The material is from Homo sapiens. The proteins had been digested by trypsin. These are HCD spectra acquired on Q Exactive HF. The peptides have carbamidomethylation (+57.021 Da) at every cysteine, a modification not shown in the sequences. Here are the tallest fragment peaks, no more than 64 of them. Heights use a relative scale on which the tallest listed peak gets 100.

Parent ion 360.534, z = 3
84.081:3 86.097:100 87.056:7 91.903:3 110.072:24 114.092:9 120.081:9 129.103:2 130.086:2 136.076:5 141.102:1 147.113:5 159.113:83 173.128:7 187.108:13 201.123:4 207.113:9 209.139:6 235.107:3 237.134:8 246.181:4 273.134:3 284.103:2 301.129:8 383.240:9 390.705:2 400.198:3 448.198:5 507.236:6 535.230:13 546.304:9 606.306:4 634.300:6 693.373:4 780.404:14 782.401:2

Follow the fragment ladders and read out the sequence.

Neutral precursor mass: 1078.580 Da, from m/z 360.534 at charge 3+.

Take water plus a proton (19.018) as the start and read the y series from the C-terminus:
y1 147.113: +128.095 = K
y2 246.181: +99.068 = V
y3 383.240: +137.059 = H
y4 546.304: +163.064 = Y
y5 693.373: +147.069 = F
y6 780.404: +87.031 = S
From the last y ion up to MH+: 299.18 = unidentified residues

Together the steps give [299.18]SFYHVK, with each open stretch written as its mass.

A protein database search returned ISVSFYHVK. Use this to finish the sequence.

ISV weighs 299.185, for the gap of 299.18.
Its calculated mass is 1078.581 Da, and the precursor gives 1078.580.

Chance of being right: 99%
Labelled peaks:
84.081: imm(K-NH3)
86.097: imm(L/I)
110.072: imm(H)
120.081: imm(F)
129.103: y1-H2O
130.086: y1-NH3
136.076: imm(Y)
147.113: y1
159.113: internal SV-CO
173.128: a2
187.108: internal SV
201.123: b2
207.113: internal SF-CO
209.139: internal HV-CO
235.107: internal SF
237.134: internal HV
246.181: y2
273.134: internal YH-CO
301.129: internal YH
383.240: y3
390.705: y6 2+
400.198: internal YHV
448.198: internal FYH
535.230: internal SFYH
546.304: y4
693.373: y5
780.404: y6